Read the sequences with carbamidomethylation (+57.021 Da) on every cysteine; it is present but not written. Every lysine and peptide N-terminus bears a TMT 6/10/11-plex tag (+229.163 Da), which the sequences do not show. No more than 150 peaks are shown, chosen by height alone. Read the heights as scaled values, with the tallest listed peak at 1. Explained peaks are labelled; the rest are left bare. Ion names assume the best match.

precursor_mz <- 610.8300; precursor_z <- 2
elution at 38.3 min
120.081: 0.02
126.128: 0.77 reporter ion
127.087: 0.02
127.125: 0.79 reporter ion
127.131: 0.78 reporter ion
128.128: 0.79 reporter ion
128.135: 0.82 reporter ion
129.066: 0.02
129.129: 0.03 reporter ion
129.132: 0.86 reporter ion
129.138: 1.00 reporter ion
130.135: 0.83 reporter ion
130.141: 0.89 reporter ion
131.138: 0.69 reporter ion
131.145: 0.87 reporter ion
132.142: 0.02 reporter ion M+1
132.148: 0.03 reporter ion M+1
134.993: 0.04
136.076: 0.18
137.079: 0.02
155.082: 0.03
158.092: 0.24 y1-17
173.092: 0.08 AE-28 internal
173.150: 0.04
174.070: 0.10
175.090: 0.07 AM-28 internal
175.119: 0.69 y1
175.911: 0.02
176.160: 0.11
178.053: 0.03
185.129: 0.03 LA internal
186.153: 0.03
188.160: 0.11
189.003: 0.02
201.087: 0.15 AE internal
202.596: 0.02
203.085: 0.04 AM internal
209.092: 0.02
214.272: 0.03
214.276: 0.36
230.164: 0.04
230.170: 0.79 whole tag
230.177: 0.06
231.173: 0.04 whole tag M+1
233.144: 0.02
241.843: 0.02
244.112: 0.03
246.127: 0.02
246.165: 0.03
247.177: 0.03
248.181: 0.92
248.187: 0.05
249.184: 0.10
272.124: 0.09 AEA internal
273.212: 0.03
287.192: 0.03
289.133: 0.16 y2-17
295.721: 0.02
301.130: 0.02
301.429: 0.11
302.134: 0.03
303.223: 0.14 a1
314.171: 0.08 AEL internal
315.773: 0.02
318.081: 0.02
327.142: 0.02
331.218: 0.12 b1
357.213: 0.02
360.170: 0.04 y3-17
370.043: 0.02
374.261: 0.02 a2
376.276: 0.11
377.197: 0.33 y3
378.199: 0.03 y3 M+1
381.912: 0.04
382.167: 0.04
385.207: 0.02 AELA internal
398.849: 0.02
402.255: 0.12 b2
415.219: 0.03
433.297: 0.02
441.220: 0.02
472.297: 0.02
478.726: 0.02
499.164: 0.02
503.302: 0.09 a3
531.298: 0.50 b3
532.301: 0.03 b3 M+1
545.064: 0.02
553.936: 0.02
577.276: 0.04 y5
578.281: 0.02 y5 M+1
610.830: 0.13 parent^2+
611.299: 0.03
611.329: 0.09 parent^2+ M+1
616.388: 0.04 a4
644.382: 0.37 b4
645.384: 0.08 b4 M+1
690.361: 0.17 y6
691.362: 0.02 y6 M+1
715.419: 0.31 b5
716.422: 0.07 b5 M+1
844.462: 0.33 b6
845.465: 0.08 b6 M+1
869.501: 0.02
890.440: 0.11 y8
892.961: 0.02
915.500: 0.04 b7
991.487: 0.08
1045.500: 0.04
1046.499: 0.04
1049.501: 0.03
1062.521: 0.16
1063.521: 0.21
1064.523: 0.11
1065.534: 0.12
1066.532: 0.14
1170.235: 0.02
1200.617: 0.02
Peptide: TAELAEAMR, probability 0.99
Modified residues: only the fixed ones
Formula: C48[13C]4H90N13[15N]O17S
Precursor mass error: +1.7 ppm
Cleavages seen: 8 of 8
Protein: Contactin-associated protein 1 (Cntnap1, O54991)
Precursor neutral mass: 1219.645 Da
Cleavage: one end was not made by the enzyme
Residues the ladder does not order: none

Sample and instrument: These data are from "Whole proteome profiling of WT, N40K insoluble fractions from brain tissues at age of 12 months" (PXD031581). The origin of the sample is Mus musculus. Sample details: run type: fraction series; material: hippocampus; time: 12 months of age; extract: RIPA-insoluble fraction (8 M urea, 2% SDS); tmt mix: wild type and N40K transgenic; fraction: 36. The proteins underwent trypsin digestion. MS instrument: Q Exactive HF | fragmentation: HCD.